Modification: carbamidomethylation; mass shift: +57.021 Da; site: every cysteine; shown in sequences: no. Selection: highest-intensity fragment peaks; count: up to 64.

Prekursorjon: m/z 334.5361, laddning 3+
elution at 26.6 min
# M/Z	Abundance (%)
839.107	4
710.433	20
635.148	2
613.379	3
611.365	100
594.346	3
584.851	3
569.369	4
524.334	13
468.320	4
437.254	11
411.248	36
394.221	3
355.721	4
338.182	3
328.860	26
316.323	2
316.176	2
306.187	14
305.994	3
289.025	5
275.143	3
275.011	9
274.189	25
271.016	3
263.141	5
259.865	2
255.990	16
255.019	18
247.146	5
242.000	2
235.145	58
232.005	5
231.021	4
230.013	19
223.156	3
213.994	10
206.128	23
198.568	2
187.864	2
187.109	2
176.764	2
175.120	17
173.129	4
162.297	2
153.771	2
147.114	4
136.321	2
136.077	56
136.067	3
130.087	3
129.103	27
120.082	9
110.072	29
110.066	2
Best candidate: KYVSLHVR
Assignment confidence: almost certain
Modifications: none | Precursor mass error: +4.7 ppm | Backbone bonds with an ion: 7 of 7 | Observed mass: 1000.586 Da
Annotation:
611.365 y5
235.145 int YV-CO
136.077 Imm-Y
411.248 y3
110.072 Imm-H
328.860 prec-NH3+++
274.189 y2
206.128 y3++
710.433 y6
175.120 y1
306.187 y5++
524.334 y4
437.254 y7++
263.141 int YV
355.721 y6++
394.221 y3-NH3
275.143 b2-NH3
338.182 int SLH
187.109 int VS

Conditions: Origin (species): Homo sapiens. Ions fragmented via HCD.